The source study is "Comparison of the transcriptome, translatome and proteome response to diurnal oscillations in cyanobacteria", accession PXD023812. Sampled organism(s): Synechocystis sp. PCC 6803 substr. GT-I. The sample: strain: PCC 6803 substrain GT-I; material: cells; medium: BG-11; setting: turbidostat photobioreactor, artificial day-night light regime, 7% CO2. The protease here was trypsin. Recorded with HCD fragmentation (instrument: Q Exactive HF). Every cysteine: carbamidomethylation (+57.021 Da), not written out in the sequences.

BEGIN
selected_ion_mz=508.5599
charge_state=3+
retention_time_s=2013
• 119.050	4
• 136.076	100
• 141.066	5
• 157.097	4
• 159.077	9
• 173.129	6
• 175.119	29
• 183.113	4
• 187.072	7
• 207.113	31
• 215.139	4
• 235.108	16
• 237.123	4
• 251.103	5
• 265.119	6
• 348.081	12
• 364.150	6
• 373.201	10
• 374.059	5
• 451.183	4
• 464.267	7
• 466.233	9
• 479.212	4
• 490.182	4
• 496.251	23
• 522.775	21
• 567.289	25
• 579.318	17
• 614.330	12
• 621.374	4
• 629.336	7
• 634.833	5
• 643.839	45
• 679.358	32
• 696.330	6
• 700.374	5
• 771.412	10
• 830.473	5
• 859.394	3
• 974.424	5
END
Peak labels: 175.119 [y(1)] | 496.251 [y(4)] | 567.289 [y(5)] | 696.330 [y(6)] | 859.394 [y(7)] | 974.424 [y(8)] | 187.072 [b(2)] | 451.183 [b(4)] | 159.077 [a(2)] | 237.123 [internal YT-CO] | 265.119 [internal YT] | 364.150 [internal YEA] | 479.212 [internal YTVD] | 136.076 [immonium Y]
Best hit: GEYTVDYEAGTYR
Estimated probability: 99%
Modified residues: none
Chemical formula: C67H94N16O25
Explained intensity: 44%
Protein match: Ssr0693 protein (ssr0693, P74793)
Observed mass: 1522.658 Da
Order not fixed by the main ion series: G1-E2, Y3-T4, G10-Y12